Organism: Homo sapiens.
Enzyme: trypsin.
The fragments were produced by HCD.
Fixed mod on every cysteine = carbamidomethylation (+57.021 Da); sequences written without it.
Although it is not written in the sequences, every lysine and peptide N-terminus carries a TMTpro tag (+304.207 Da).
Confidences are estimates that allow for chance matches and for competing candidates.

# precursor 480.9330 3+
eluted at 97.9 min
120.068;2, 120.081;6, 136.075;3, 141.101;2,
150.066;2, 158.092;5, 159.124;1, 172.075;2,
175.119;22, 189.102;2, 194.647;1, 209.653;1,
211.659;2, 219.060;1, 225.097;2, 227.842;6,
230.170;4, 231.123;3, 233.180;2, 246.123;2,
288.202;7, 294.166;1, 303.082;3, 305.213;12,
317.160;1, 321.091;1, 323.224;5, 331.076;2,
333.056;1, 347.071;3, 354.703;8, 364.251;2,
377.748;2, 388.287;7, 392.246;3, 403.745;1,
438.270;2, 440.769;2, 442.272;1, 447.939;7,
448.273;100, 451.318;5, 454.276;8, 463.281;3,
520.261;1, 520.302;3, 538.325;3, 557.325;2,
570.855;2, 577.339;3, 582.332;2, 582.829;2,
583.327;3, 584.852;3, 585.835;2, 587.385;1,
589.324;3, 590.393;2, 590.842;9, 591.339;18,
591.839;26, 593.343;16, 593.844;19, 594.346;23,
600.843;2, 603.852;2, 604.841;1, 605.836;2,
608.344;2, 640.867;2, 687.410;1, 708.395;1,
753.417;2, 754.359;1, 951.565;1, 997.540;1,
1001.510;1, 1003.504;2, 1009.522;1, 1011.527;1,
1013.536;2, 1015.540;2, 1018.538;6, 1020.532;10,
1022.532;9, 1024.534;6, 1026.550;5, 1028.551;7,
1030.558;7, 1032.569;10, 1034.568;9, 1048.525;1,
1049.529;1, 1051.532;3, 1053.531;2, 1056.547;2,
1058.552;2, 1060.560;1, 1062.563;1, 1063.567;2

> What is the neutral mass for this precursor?
A neutral mass of 1439.777 Da follows from (m/z − 1.00728) × 3.

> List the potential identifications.
SAGS[Phospho]FKR (prob. 90%)

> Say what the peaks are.
120.081 immonium F; 158.092 y(1)-NH3; 175.119 y(1); 305.213 cleaved tag; 364.251 a(1); 377.748 y(3) 2+; 392.246 b(1); 440.769 y(5)-H3PO4 2+; 448.273 parent-H3PO4 3+; 463.281 b(2); 520.302 b(3); 584.852 b(6)-H3PO4 2+; 589.324 b(4)-H3PO4; 590.393 y(2)-NH3; 951.565 y(6)-H3PO4